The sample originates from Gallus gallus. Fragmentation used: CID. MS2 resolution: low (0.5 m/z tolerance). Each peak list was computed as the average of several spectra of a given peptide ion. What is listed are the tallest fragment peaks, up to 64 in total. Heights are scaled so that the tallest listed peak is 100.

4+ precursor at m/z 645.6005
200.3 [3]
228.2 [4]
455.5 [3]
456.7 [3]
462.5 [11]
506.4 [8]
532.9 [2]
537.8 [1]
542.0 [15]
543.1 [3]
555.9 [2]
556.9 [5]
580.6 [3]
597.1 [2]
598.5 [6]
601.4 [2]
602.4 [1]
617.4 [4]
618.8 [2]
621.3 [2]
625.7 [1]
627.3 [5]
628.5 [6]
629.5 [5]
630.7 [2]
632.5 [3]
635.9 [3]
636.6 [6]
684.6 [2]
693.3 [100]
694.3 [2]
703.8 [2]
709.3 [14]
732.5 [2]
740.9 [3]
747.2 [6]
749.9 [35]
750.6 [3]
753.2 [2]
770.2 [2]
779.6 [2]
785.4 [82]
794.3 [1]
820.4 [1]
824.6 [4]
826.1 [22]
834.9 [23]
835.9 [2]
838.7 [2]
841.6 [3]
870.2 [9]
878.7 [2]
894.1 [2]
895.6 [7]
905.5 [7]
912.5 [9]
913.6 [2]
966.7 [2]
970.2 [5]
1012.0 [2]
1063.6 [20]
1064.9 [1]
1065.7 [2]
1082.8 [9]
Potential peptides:
- NLNIWEAAVALPLAFHSVM[Oxidation]PNKK: 95%
PTMs: oxidation on M19
Calculated mass: 2578.3730 Da
Bonds covered: 9 of 22
Order taken from the database: N1-L2, N3-I4, P12-K23
Labelled peaks: 200.3 -> a(2), 228.2 -> b(2), 455.5 -> b(4), 462.5 -> y(12)^3, 542.0 -> b(10)^2, 693.3 -> y(12)^2, 709.3 -> y(19)^3, 749.9 -> y(13)^2, 785.4 -> y(14)^2, 834.9 -> y(15)^2, 841.6 -> b(7), 870.2 -> y(16)^2, 905.5 -> y(17)^2, 912.5 -> b(8), 913.6 -> b(8)+i, 970.2 -> y(18)^2, 1082.8 -> b(10)